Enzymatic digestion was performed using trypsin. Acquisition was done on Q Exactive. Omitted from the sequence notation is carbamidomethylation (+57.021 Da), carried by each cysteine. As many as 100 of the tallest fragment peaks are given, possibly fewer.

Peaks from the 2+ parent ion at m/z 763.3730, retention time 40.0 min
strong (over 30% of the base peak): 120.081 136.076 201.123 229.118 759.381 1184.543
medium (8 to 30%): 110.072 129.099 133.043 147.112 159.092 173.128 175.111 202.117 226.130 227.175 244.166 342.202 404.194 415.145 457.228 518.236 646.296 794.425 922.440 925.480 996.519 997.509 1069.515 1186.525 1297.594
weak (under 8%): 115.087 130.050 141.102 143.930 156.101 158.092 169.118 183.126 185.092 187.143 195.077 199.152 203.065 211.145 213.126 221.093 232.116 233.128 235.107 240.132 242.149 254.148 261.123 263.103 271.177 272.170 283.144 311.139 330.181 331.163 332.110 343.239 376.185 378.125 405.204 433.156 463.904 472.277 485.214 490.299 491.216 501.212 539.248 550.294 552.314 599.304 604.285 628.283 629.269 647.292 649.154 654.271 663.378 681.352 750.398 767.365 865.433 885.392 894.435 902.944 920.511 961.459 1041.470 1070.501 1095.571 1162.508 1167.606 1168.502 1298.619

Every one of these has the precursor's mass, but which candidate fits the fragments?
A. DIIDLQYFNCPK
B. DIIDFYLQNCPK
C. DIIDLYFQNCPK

DIIDFYLQNCPK, option B.

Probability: 99%
Ions assigned:
ion	m/z
imm. F	120.081
imm. C(cam)	133.043
imm. Y	136.076
y1	147.112
a2	201.123
internal II	227.175
b2	229.118
internal DF-CO	235.107
internal LQ	242.149
y2	244.166
internal DF	263.103
internal FY-CO	283.144
internal FY	311.139
b3	342.202
internal IDF	376.185
y3	404.194
b4	457.228
y4-NH3	501.212
y4	518.236
internal IDFY	539.248
y5-NH3	629.269
y5	646.296
y6	759.381
b6	767.365
y7	922.440
y8	1069.515
y9	1184.543